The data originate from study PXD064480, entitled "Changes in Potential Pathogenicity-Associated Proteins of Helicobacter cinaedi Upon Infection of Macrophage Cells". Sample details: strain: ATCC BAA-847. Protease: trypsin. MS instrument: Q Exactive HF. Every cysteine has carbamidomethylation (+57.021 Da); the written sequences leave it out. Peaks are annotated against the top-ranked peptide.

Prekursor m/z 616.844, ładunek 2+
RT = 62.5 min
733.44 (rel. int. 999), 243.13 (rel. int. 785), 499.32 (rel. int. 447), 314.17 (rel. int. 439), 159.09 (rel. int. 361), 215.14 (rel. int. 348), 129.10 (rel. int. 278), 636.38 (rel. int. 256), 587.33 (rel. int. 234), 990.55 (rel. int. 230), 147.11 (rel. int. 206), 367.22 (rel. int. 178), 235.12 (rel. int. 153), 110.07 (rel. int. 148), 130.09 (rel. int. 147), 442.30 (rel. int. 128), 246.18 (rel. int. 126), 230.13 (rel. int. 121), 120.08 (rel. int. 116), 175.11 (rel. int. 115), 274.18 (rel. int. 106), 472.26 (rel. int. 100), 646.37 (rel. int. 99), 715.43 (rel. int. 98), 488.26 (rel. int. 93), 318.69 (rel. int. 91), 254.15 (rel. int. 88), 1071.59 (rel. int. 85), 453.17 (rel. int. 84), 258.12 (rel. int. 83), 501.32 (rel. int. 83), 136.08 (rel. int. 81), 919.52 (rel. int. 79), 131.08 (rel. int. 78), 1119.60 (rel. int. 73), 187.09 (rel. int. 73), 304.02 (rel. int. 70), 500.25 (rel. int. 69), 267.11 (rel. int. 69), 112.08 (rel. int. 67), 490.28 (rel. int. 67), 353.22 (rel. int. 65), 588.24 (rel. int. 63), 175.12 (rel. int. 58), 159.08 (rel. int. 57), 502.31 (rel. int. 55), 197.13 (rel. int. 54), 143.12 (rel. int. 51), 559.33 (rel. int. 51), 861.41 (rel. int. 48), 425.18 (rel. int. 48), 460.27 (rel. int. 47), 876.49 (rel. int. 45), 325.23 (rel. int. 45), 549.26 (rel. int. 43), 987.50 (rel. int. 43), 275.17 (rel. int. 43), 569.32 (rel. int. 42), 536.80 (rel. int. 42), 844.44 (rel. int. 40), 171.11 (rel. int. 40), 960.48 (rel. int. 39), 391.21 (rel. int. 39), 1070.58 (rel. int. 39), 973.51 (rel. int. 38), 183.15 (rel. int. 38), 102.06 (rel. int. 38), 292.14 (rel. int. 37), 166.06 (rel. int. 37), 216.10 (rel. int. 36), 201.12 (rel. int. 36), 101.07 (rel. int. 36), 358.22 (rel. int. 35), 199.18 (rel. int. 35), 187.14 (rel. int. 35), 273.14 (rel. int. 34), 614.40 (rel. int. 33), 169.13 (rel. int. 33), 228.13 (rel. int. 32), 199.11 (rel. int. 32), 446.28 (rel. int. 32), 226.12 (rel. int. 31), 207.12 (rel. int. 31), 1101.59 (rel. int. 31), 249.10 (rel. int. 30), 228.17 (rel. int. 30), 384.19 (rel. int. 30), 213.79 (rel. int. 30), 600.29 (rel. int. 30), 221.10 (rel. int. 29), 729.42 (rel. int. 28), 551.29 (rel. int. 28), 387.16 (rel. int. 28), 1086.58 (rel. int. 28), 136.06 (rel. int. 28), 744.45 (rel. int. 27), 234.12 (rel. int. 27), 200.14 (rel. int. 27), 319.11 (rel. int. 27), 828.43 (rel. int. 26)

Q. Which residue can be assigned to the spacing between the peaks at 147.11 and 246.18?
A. The spacing comes out at 99.07. That corresponds to valine (V), residue mass 99.07.

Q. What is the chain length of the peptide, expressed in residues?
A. Residues: 11.

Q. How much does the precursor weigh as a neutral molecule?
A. Using (m/z − 1.00728) × 2, the mass is 1231.673 Da.

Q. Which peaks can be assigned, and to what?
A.
| m/z | ion |
|---|---|
| 147.11 | y1+ +K |
| 246.18 | y2+ +V |
| 442.30 | y4+ +PV |
| 499.32 | y5+ +G |
| 636.38 | y6+ +H |
| 318.69 | y6++ |
| 733.44 | y7+ +P |
| 367.22 | y7++ |
| 919.52 | y8+ +W |
| 460.27 | y8++ |
| 990.55 | y9+ +A |
| 1119.60 | y10+ +E |
| 243.13 | b2+ +IE |
| 314.17 | b3+ +A |
| 500.25 | b4+ +W |
| 987.50 | b9+ |
| 1086.58 | b10+ +V |
| 129.10 | y1-H2O+ |
| 130.09 | y1-NH3+ |
| 228.17 | y2-H2O+ |
| 973.51 | y9-NH3+ |
| 1101.59 | y10-H2O+ |
| 551.29 | y10-H2O++ |
| 215.14 | a2+ |
| 169.13 | int PV-CO |
| 197.13 | int PV |
| 207.12 | int PH-CO |
| 230.13 | int AW-CO |
| 235.12 | int PH |
| 254.15 | int GPV |
| 258.12 | int AW |
| 292.14 | int PHG |
| 353.22 | int GPVV |
| 387.16 | int EAW |
| 391.21 | int HGPV |
| 488.26 | int PHGPV |
| 587.33 | int PHGPVV |
| 102.06 | imm E |
| 110.07 | imm H |
| 159.09 | imm W |

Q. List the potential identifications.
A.
* IEAWPHGPVVK, probability 99%

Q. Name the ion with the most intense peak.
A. Ion: y7+. m/z: 733.44. Corresponds to the last 7 residues (PHGPVVK), charge 1+.